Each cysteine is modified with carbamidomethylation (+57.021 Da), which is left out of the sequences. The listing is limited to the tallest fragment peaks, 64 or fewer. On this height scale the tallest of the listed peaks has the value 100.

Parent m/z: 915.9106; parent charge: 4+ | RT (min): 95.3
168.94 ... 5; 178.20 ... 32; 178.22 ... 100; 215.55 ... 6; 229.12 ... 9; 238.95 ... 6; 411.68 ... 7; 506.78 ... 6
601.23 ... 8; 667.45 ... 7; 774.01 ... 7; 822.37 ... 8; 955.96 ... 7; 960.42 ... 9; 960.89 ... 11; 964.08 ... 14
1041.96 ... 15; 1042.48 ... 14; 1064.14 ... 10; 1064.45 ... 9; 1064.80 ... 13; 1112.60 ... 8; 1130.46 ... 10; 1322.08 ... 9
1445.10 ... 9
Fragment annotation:
  1130.46 y9+
  822.37 y14++
  960.42 y16++ +EF
  1041.96 y17++ +Y
  1322.08 y21++
  1445.10 y23++ +DM
  1064.14 y26+++ +STI
  229.12 b2+ +ID
Match: IDLESTIDMSCAK(gg)YEFTDALLCHDDELEGR
ID confidence: good
Other candidates: n/a
Modified residues: a diglycine remnant of ubiquitin on K13
Chemical formula: C153H238N40O58S3
Error: +1.8 ppm
Matched intensity: 23%
Cleavages seen: 8 of 29
From protein: Prolyl 3-hydroxylase OGFOD1 (OGFOD1, Q8N543)
Position in protein: 133-162
Taxon: Homo sapiens
Observed mass: 3659.613 Da
Order taken from the database: I1-D2, L3-E4, S5-I7, D8-M9, S10-K13, E15-F16, T17-L21, C22-R30

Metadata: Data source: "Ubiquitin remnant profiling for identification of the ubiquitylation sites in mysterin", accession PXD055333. Source organism: Homo sapiens. Sample conditions: strain: HEK293T; material: cells; genotype: mysterin wild type overexpression; extract: K-ε-GG ubiquitin remnant peptide enrichment. The enzyme used for digestion was trypsin. Setup: Orbitrap Fusion Lumos, HCD.